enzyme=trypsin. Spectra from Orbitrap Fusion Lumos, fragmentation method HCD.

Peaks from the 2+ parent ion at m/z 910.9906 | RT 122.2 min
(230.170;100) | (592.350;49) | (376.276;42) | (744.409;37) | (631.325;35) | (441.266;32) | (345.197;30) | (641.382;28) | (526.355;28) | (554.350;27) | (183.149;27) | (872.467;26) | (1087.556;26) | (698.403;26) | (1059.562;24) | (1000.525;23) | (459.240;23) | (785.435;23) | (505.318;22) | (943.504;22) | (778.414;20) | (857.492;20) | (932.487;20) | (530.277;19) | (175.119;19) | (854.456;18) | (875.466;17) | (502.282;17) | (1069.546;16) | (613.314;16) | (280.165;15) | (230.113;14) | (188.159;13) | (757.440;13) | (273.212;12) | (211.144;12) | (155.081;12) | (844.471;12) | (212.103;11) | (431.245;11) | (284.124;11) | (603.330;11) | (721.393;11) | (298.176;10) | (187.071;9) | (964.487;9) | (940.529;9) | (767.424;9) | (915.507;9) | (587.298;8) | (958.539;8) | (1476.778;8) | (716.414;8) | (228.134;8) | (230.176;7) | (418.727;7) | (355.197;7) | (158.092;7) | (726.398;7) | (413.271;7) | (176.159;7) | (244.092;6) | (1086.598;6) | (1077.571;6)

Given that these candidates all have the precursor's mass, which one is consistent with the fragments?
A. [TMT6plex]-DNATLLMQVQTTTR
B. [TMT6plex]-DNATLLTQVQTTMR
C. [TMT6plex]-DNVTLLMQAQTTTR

Answer: B

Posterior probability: 0.99
Interpreted peaks:
175.119 y1
964.487 y8
1077.571 y9
1476.778 y13
345.197 b1
459.240 b2
530.277 b3
631.325 b4
744.409 b5
857.492 b6
958.539 b7
1086.598 b8
158.092 y1-NH3
1059.562 y9-H2O
613.314 b4-H2O
726.398 b5-H2O
940.529 b7-H2O
431.245 a2
502.282 a3
603.330 a4
716.414 a5
230.170 tag ion